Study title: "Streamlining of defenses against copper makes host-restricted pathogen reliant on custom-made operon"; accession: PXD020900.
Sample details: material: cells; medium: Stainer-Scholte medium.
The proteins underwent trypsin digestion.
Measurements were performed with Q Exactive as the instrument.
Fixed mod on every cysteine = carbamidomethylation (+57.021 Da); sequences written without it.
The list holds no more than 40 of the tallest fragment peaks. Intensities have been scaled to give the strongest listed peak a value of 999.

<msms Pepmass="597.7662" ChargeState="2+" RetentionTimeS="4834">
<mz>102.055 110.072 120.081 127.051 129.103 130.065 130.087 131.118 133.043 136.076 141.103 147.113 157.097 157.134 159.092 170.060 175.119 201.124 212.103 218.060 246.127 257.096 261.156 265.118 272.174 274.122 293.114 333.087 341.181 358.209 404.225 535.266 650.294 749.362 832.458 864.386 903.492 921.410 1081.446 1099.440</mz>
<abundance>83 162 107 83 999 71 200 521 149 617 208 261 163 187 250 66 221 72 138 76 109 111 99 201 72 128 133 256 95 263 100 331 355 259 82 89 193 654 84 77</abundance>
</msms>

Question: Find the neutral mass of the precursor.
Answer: Neutral mass = 2 × (m/z − 1.00728) = 1193.518 Da.

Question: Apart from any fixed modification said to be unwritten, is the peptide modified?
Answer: Nope.

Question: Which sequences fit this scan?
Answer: LCGDVDMASAR [99%]

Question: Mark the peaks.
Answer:
175.119 y1 +R
404.225 y4 +ASA
535.266 y5 +M
650.294 y6 +D
749.362 y7 +V
864.386 y8 +D
921.410 y9 +G
1081.446 y10 +C
274.122 b2 +LC
246.127 a2
333.087 int CGD
133.043 Imm-C(cam)

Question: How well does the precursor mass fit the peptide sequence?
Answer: Computed m/z 597.7657, giving +0.8 ppm error.

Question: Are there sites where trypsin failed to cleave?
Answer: There are none.